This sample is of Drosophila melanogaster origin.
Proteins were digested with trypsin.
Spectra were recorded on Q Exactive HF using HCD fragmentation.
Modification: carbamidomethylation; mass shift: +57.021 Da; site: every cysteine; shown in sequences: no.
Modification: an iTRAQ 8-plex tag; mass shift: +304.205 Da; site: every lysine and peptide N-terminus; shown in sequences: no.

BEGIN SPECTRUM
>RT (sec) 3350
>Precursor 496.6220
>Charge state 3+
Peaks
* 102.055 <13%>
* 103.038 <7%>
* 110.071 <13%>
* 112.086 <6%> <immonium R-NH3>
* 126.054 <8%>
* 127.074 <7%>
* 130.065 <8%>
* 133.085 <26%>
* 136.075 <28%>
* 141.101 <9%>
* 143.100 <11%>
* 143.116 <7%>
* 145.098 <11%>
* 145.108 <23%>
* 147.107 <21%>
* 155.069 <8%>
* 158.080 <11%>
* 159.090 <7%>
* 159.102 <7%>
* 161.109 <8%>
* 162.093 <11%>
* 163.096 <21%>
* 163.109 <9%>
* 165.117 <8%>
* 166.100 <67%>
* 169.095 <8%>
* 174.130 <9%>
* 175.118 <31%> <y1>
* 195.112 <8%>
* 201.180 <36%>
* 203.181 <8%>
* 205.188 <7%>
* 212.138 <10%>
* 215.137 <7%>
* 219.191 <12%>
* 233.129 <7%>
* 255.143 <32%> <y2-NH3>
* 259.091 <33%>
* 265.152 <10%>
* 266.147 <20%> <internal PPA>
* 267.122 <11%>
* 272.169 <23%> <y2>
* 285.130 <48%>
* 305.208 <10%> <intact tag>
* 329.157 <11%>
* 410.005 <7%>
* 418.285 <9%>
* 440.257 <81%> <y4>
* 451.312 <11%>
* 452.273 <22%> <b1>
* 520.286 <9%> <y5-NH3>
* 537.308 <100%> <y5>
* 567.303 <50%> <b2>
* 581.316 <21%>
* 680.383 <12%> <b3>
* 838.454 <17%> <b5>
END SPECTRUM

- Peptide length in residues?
  11 residues long.

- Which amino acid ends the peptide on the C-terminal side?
  R = arginine.

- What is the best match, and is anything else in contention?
  FDLTGIPPAPR
ID confidence: fairly confident, 95%

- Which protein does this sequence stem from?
  Endoplasmic reticulum chaperone BiP (Hsc70-3, P29844), residues 482 to 492; number of other genes with the same peptide: 1.

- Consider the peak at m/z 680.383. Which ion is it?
  The ion at m/z 680.383 is b3, corresponding to the first 3 residues (FDL), charge 1+.

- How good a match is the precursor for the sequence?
  -0.6 ppm, based on a calculated m/z of 496.6223.

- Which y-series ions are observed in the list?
  y1, y2, y4 and y5.